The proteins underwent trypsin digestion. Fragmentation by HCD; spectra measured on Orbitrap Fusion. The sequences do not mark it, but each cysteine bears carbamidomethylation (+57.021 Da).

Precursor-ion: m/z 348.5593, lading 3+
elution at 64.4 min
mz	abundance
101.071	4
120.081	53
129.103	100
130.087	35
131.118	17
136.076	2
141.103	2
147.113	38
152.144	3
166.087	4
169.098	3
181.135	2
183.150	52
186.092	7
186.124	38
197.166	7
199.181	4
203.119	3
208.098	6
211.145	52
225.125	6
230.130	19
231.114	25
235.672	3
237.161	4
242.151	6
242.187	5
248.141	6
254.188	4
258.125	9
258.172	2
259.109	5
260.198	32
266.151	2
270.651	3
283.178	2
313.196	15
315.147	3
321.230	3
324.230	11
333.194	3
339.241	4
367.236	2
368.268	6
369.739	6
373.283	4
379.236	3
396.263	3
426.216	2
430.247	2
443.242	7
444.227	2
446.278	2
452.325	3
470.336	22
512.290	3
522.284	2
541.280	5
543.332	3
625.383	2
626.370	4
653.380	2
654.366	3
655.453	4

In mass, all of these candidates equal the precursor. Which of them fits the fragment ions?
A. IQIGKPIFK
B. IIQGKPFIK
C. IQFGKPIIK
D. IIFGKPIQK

The answer is IQFGKPIIK, option C. Matched b and y ions by option: 2 for A, 2 for B, 7 for C and 1 for D.

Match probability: 99%
Matched peaks: y1 = 147.113 | y2 = 260.198 | y3 = 373.283 | y4 = 470.336 | y4++ = 235.672 | y6 = 655.453 | b2 = 242.151 | y1-H2O = 129.103 | y1-NH3 = 130.087 | y2-H2O = 242.187 | y4-H2O = 452.325 | b2-NH3 = 225.125 | b6-H2O = 653.380 | b6-NH3 = 654.366 | int GKP = 283.178 | int PII = 324.230 | int FGK = 333.194 | int KPI = 339.241 | int GKPI = 396.263 | int FGKP = 430.247 | imm Q = 101.071 | imm F = 120.081